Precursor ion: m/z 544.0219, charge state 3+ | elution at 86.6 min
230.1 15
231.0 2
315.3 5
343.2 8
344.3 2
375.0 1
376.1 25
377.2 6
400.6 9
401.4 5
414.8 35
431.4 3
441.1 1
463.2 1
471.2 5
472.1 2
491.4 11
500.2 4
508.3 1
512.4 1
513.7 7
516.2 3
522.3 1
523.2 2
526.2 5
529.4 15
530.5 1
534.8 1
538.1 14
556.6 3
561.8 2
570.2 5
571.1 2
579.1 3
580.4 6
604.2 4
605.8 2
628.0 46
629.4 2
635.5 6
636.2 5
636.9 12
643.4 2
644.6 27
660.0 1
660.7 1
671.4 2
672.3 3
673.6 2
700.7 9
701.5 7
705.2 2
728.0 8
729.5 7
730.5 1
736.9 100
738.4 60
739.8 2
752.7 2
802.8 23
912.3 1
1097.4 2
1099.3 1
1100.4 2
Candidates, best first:
1. (tmt)-IQK(tmt)PTLDK(tmt) | secure
PTMs: a TMT 6/10/11-plex tag on the N-terminus, a TMT 6/10/11-plex tag on K3 and a TMT 6/10/11-plex tag on K8; Error: +0.3 ppm; Matched intensity: 37%; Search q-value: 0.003; Taxon: Mus musculus; Neutral mass: 1629.044 Da
Assignments: a1 315.3, b1 343.2, y1 376.1, y1 13C 377.2, b3^2 414.8, b2 471.2, b2 13C 472.1, y2 491.4, b5^2 513.7, p-18^3 538.1, b6^2 570.2, y6^2 580.4, y3 604.2, b7^2 628.0, y7^2 644.6

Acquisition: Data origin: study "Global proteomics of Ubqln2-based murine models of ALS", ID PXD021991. Organisms in this study: Homo sapiens and Mus musculus. The sample: material: hippocampus; tmt channels: Ubqln2 knockout and wild type littermates mixed; method: TMT10-plex SPS-MS3, Orbitrap Fusion; fraction: 7. Digest: trypsin. Acquired with CID fragmentation. MS2 resolution: low (0.5 m/z tolerance).